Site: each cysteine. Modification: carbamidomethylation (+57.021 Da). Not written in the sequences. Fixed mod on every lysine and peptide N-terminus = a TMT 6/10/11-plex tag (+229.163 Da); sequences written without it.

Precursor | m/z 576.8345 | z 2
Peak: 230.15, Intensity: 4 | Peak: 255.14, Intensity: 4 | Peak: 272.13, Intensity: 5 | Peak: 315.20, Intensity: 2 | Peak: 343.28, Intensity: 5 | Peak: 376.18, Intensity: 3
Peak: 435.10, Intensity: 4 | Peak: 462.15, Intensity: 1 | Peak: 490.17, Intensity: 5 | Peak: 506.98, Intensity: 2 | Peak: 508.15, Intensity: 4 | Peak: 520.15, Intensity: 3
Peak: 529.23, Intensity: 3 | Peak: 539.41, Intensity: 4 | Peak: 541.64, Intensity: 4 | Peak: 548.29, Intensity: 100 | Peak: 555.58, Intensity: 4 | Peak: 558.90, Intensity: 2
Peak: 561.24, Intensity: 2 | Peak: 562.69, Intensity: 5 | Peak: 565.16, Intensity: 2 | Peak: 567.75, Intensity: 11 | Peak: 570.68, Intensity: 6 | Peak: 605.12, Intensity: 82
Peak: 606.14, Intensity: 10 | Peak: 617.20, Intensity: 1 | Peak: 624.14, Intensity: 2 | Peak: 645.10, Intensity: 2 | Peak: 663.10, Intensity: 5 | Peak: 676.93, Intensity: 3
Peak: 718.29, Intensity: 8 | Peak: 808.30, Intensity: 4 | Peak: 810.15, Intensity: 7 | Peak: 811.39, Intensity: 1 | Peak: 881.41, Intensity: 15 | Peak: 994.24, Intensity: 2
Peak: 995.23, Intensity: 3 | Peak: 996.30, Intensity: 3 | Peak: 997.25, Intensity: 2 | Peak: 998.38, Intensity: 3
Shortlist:
#1 IFN(deam)LYPR (prob. 99%)
Elemental formula: C53[13C]4H86N11[15N]O13 | Intensity explained: 78% | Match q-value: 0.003 | Neutral mass: 1151.654 Da | Order not shown by the fragments: P6-R7
Peak identities:
ion	m/z
y2-17	255.14
y2	272.13
a1	315.20
b1	343.28
y3	435.10
b2	490.17
y4	548.29
precursor-18^2+	567.75
b3	605.12
b3 13C	606.14
y5	663.10
b4	718.29
y6	810.15
b5	881.41

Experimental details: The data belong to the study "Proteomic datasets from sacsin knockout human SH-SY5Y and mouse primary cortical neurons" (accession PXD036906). This one is from Mus musculus. The protease here was trypsin. Fragmentation was done with CID. Fragments were measured at unit resolution, so match them within 0.5 m/z.